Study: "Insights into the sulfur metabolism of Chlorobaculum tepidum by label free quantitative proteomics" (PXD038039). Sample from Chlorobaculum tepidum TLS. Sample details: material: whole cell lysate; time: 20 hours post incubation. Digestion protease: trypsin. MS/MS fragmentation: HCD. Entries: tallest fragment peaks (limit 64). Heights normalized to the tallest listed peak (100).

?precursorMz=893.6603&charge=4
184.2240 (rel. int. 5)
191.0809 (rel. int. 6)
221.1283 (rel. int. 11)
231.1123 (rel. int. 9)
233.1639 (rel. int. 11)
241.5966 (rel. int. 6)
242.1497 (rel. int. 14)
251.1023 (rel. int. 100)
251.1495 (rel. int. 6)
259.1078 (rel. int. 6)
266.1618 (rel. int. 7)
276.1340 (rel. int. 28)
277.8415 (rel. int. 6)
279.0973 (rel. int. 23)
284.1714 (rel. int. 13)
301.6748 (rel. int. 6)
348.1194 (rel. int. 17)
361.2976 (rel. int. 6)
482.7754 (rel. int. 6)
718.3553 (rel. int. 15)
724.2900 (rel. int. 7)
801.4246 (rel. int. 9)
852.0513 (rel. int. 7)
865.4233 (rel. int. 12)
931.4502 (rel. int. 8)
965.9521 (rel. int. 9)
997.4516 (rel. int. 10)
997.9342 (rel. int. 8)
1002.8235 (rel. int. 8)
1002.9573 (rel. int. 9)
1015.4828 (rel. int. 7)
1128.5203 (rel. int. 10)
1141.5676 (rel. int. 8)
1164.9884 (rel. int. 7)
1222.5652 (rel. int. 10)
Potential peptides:
  DYSTFQFLQWYVAEQHEEEYLFSSM(ox)LHK	90%
Elemental formula: C166H227N37O50S; Error: +1.2 ppm; Explained intensity: 65%; Bonds covered: 7 of 27; From protein: Ferritin (ftn, Q8KBP5); Protein positions: 113-140; Taxon: Chlorobaculum tepidum; Order taken from the database: D1-Y2, S3-W10, Y11-V12, A13-E19, Y20-L21, S23-L26, H27-K28
Explained peaks:
ion	m/z
int LQ	242.1497
a2	251.1023
int LH	251.1495
y2-H2O	266.1618
int FQ	276.1340
b2	279.0973
y2	284.1714
b3-H2O	348.1194
y6	718.3553
b6-H2O	724.2900
y7-CH4SO	801.4246
y7	865.4233
y16++	997.4516
y18++	1128.5203
y9	1141.5676